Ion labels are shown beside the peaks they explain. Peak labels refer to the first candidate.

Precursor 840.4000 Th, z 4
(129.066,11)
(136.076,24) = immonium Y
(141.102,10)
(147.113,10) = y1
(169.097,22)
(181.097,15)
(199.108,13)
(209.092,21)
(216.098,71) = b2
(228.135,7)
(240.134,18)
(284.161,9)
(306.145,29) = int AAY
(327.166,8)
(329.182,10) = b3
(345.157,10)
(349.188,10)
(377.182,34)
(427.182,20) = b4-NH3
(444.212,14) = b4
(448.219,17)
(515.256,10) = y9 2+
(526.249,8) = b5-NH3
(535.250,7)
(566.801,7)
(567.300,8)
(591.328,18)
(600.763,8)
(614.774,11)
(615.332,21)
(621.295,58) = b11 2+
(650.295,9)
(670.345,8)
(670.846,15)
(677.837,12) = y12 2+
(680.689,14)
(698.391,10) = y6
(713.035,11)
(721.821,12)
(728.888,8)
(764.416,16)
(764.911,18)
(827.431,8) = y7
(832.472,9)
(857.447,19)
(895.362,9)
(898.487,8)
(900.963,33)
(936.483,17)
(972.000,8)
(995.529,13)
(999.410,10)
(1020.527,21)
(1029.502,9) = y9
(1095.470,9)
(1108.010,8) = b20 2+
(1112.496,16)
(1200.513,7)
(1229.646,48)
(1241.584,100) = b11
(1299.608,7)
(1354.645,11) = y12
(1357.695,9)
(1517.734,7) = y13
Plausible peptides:
  TNLDVVFM[Oxidation]AHPSQENAAYLPDMAEHDVTVK, very likely, 90%
Mods: oxidation on M8
Calculated mass: 3357.5646 Da
Explained intensity: 40%
Protein match: Xaa-Arg dipeptidase (PM20D2, Q8IYS1)
Organism: Homo sapiens
Observed mass: 3357.571 Da
Order not shown by the fragments: T1-N2, V5-P11, S12-A17, L19-P20, M22-A23, H25-V29

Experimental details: The sample was taken from Homo sapiens. The fragmentation method was HCD.